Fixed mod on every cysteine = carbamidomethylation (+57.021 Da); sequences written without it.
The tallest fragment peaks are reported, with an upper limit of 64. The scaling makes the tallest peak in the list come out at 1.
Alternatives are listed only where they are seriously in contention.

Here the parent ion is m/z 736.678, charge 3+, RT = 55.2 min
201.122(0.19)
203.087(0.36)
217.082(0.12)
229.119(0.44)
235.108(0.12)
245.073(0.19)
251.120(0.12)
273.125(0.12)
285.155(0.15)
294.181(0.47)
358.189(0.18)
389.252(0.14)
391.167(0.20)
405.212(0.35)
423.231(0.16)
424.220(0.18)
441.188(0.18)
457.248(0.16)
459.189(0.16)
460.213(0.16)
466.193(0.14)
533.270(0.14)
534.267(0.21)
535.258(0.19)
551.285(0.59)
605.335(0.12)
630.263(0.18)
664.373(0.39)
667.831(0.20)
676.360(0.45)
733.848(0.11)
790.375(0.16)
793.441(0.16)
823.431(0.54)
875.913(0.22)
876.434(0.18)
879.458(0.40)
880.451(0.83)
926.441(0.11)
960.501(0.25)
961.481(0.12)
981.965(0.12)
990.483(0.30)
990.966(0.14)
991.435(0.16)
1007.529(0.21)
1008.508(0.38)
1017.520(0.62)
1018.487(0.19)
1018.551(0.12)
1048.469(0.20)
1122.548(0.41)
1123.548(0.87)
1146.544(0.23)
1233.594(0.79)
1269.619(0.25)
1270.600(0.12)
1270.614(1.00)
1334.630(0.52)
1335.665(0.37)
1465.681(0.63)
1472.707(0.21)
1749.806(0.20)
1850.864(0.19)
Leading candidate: LDETGNLMTSEGHFASETIR
Confidence: 0.99
Modified residues: none
Theoretical neutral mass: 2207.0165 Da
Matched intensity: 33%
Bond coverage: 14 of 19
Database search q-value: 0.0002
Neutral mass: 2207.012 Da
Residues the ladder does not order: L1-D2, G5-N6, S16-E17, T18-R20
Ions assigned:
201.122(0.19) "a2"
203.087(0.36) "unassigned"
217.082(0.12) "unassigned"
229.119(0.44) "b2"
235.108(0.12) "unassigned"
245.073(0.19) "unassigned"
251.120(0.12) "unassigned"
273.125(0.12) "unassigned"
285.155(0.15) "int(GNL)"
294.181(0.47) "unassigned"
358.189(0.18) "unassigned"
389.252(0.14) "y3"
391.167(0.20) "unassigned"
405.212(0.35) "unassigned"
423.231(0.16) "unassigned"
424.220(0.18) "unassigned"
441.188(0.18) "unassigned"
457.248(0.16) "unassigned"
459.189(0.16) "unassigned"
460.213(0.16) "unassigned"
466.193(0.14) "unassigned"
533.270(0.14) "unassigned"
534.267(0.21) "unassigned"
535.258(0.19) "unassigned"
551.285(0.59) "unassigned"
605.335(0.12) "y5"
630.263(0.18) "b6"
664.373(0.39) "unassigned"
667.831(0.20) "y12 2+"
676.360(0.45) "y6"
733.848(0.11) "unassigned"
790.375(0.16) "unassigned"
793.441(0.16) "unassigned"
823.431(0.54) "y7"
875.913(0.22) "unassigned"
876.434(0.18) "unassigned"
879.458(0.40) "unassigned"
880.451(0.83) "unassigned"
926.441(0.11) "unassigned"
960.501(0.25) "y8"
961.481(0.12) "unassigned"
981.965(0.12) "y18-NH3 2+"
990.483(0.30) "unassigned"
990.966(0.14) "unassigned"
991.435(0.16) "unassigned"
1007.529(0.21) "unassigned"
1008.508(0.38) "unassigned"
1017.520(0.62) "y9"
1018.487(0.19) "unassigned"
1018.551(0.12) "unassigned"
1048.469(0.20) "unassigned"
1122.548(0.41) "unassigned"
1123.548(0.87) "unassigned"
1146.544(0.23) "y10"
1233.594(0.79) "y11"
1269.619(0.25) "unassigned"
1270.600(0.12) "unassigned"
1270.614(1.00) "unassigned"
1334.630(0.52) "y12"
1335.665(0.37) "unassigned"
1465.681(0.63) "y13"
1472.707(0.21) "unassigned"
1749.806(0.20) "y16"
1850.864(0.19) "y17"

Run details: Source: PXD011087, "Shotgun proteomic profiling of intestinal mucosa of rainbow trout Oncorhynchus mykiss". Species of origin: Oncorhynchus mykiss. Conditions of this sample: material: posterior intestinal mucosa; treatment: Yersinia ruckeri biotype 2 (A7959-11) bath exposure; time: 3 days post exposure; extract: FASP tryptic digest. The proteins underwent trypsin digestion. Spectra were acquired on TripleTOF 5600.